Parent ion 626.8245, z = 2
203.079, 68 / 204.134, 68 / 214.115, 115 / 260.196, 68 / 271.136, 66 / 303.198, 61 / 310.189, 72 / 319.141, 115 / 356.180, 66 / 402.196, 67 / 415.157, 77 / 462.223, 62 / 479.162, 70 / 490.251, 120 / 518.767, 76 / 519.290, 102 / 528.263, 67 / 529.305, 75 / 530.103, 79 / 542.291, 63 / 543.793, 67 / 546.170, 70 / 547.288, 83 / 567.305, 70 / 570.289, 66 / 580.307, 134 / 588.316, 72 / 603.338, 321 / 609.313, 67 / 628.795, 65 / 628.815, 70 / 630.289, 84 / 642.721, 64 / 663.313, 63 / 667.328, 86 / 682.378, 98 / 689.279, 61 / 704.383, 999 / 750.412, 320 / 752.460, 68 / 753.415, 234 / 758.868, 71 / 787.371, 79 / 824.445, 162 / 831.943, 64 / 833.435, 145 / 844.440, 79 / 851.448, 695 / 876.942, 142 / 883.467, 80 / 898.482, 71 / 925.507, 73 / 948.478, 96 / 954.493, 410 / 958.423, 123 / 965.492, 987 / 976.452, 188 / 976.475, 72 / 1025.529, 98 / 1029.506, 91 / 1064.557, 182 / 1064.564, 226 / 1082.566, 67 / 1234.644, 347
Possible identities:
1) STVNFTIDDLK (prob. 0.99)
Elemental formula: C55H89N13O20
Precursor mass error: -0.2 ppm
Intensity explained: 40%
Bond coverage: 7 of 10
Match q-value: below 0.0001
Protein match: Putative protease (SAMN05444388_10896, A0A1M5RCL1)
Protein's organism: Flavobacterium johnsoniae
Neutral mass: 1251.634 Da
Peaks accounted for:
203.079, 68 [none] / 204.134, 68 [none] / 214.115, 115 [none] / 260.196, 68 [y2] / 271.136, 66 [none] / 303.198, 61 [none] / 310.189, 72 [none] / 319.141, 115 [none] / 356.180, 66 [none] / 402.196, 67 [b4] / 415.157, 77 [none] / 462.223, 62 [none] / 479.162, 70 [none] / 490.251, 120 [y4] / 518.767, 76 [none] / 519.290, 102 [none] / 528.263, 67 [none] / 529.305, 75 [none] / 530.103, 79 [none] / 542.291, 63 [none] / 543.793, 67 [none] / 546.170, 70 [none] / 547.288, 83 [none] / 567.305, 70 [none] / 570.289, 66 [none] / 580.307, 134 [none] / 588.316, 72 [none] / 603.338, 321 [y5] / 609.313, 67 [none] / 628.795, 65 [none] / 628.815, 70 [none] / 630.289, 84 [none] / 642.721, 64 [none] / 663.313, 63 [none] / 667.328, 86 [none] / 682.378, 98 [none] / 689.279, 61 [none] / 704.383, 999 [y6] / 750.412, 320 [none] / 752.460, 68 [none] / 753.415, 234 [none] / 758.868, 71 [none] / 787.371, 79 [none] / 824.445, 162 [none] / 831.943, 64 [none] / 833.435, 145 [y7-H2O] / 844.440, 79 [none] / 851.448, 695 [y7] / 876.942, 142 [none] / 883.467, 80 [none] / 898.482, 71 [none] / 925.507, 73 [none] / 948.478, 96 [y8-NH3] / 954.493, 410 [none] / 958.423, 123 [none] / 965.492, 987 [y8] / 976.452, 188 [none] / 976.475, 72 [none] / 1025.529, 98 [none] / 1029.506, 91 [none] / 1064.557, 182 [none] / 1064.564, 226 [y9] / 1082.566, 67 [none] / 1234.644, 347 [none]

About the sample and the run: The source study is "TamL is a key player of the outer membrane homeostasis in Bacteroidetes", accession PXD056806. The sample analysed here came from Flavobacterium johnsoniae. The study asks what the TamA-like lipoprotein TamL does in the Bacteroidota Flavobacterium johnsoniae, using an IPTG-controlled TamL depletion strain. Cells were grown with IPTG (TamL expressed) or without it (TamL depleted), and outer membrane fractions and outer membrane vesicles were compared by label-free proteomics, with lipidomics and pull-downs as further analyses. Experimental condition: medium: CYE medium. The protease here was trypsin. Instrument of acquisition: timsTOF Pro.